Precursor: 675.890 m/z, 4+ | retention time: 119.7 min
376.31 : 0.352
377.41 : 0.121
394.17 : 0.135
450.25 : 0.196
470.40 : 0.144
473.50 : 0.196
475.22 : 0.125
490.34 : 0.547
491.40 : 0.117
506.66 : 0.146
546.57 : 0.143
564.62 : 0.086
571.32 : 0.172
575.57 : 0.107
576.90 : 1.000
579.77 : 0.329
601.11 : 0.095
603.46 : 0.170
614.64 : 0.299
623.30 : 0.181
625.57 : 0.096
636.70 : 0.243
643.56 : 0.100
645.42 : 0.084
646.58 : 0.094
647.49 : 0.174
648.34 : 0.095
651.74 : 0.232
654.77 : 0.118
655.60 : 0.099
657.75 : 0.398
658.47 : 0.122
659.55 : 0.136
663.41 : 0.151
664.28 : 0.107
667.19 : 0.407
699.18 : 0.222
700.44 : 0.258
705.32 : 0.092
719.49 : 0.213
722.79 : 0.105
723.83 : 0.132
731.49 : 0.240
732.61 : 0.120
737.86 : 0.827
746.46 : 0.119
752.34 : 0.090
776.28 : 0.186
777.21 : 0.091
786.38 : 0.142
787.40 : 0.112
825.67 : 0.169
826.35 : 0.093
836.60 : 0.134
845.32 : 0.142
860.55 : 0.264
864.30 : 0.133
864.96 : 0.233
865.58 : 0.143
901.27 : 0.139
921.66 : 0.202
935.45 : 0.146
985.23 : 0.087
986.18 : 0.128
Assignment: [+229.1629]-AEVQ[+0.9840]QLLDENK[+229.1629]IEQLNK[+229.1629]
How sure: leaning, 65%
Could also be: [+229.1629]-AEVQQ[+0.9840]LLDENK[+229.1629]IEQLNK[+229.1629] (doubtful, 30%)
The fragments leave the site open.
From protein: Phosphoglucomutase (PAPYR_2084, A0ABQ8UQT0); Protein positions: 25-41; Measured neutral mass: 2699.531 Da
Ion assignments, taking the likeliest candidate: y1 (376.31) | y1 isotope (377.41) | y2 (490.34) | y2 isotope (491.40) | b8 2+ (564.62) | y3 (603.46) | b4 (658.47) | y4 (731.49) | y4 isotope (732.61) | b5 (786.38) | y5 (860.55)

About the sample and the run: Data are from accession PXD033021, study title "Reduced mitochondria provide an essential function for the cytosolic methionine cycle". The sample was sourced from Paratrimastix pyriformis. Conditions of this sample: material: cells; tmt channels: differential centrifugation subcellular fractions (LOPIT). Protease used: trypsin. Fragment spectra were generated by CID and measured on Orbitrap Fusion. Fragment tolerance: 0.5 m/z.